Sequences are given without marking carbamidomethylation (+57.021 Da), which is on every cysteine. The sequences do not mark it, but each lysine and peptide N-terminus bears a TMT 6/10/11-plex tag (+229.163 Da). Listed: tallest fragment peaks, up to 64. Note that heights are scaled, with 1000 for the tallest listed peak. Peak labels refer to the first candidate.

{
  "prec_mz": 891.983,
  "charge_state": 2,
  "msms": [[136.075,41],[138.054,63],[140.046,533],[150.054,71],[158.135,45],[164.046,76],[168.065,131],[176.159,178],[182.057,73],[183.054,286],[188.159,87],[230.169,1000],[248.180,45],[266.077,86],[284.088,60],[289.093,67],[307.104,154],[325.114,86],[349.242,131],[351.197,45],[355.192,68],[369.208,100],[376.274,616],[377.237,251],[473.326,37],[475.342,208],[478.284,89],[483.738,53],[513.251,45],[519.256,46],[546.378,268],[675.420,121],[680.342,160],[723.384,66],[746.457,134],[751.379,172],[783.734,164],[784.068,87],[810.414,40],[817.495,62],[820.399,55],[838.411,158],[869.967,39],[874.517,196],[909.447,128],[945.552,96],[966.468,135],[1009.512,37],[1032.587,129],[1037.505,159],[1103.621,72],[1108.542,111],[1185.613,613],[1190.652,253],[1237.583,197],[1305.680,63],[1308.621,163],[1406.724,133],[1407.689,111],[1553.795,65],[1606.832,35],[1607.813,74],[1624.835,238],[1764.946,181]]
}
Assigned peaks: y_1 +K 376.274, y_2 +V 475.342, y_3 +A 546.378, y_4 +E 675.420, y_5 +A 746.457, y_6 +A 817.495, y_7 +G 874.517, y_8 +A 945.552, y_9 +S 1032.587, y_10 +A 1103.621, y_11 +S 1190.652, y_12 +D 1305.680, y_13 +T 1406.724, b_1 +F 377.237, b_2 +T 478.284, b_4 +DS 680.342, b_5 +A 751.379, b_6 +S 838.411, b_7 +A 909.447, b_8 +G 966.468, b_9 +A 1037.505, b_10 +A 1108.542, b_11 +E 1237.583, b_12 +A 1308.621, b_13 +V 1407.689, b_6-H2O 820.399, a_1 349.242, a_5 723.384, a_6 810.414, a_9 1009.512, intact tag 230.169
Best match: FTDSASAGAAEAVK (almost certain)
Chemical formula: C72[13C]8H129N17[15N]2O26
Calculated monoisotopic mass: 1781.9565 Da
Matched intensity: 58%
Backbone bonds with an ion: 13 of 13
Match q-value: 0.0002
Species: Nematostella vectensis
Measured neutral mass: 1781.951 Da

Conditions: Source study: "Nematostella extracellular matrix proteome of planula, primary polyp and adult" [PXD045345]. Biological source: Nematostella vectensis. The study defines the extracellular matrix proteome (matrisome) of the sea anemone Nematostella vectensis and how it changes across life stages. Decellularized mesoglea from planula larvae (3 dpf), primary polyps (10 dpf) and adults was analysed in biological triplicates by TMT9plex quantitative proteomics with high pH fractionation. Sample conditions: material: decellularized mesoglea (extracellular matrix). Peptides were produced with trypsin as the protease. Mass spectrometer used: Q Exactive.